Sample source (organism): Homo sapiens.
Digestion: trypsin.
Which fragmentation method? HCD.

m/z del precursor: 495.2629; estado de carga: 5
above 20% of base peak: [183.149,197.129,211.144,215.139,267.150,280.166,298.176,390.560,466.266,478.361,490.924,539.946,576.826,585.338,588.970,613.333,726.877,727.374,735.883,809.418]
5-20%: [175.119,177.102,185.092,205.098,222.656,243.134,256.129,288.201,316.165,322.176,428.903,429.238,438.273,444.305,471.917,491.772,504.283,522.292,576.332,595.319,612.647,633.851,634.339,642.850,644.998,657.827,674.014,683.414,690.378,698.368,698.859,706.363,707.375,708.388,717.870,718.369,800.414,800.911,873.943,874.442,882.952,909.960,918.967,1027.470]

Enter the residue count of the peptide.
21 amino acid residues.

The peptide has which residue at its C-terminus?
That is arginine (R).

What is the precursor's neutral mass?
M = (m/z − 1.00728) × 5 = 2471.278 Da.

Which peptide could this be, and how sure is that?
ELPLSPAFFGEDGIFRHDRLR
Reliability: 99%

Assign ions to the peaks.
y12(3+) (490.92); y13(3+) (539.95); y9(3+) (390.56); internal PLS (298.18); y12(2+) (735.88); a2 (215.14); y12-NH3(2+) (727.37); y9(2+) (585.34); y4(2+) (280.17); internal PLSPA (466.27); internal LP-CO (183.15); y12-H2O(2+) (726.88); y9-NH3(2+) (576.83); y13(2+) (809.42); internal LP (211.14); y14(3+) (588.97); internal PLSPAF (613.33); b5-H2O (522.29); y13-NH3(2+) (800.91); y10-NH3(2+) (634.34); y13-H2O(2+) (800.41); y9-H2O(2+) (576.33); y10(3+) 13C (429.24); y10(2+) (642.85); internal SPA (256.13); y3 (444.31); b7 (708.39); y16(3+) (645.00); y10(3+) (428.90); y3(2+) (222.66); y14(2+) (882.95); internal SP (185.09); b3-H2O (322.18); y7-NH3(2+) (491.77); internal PAF (316.17); y11-NH3(2+) (698.86); y14-NH3(2+) (874.44); y11(3+) (471.92); y11(2+) (707.38); y10-H2O(2+) (633.85); y17(3+) (674.01); b2 (243.13); internal FG (205.10); y1 (175.12); y15(3+) (612.65); b7-H2O (690.38); y15-NH3(2+) (909.96); y11-H2O(2+) (698.37); y14-H2O(2+) (873.94); internal FG-CO (177.10); y2 (288.20)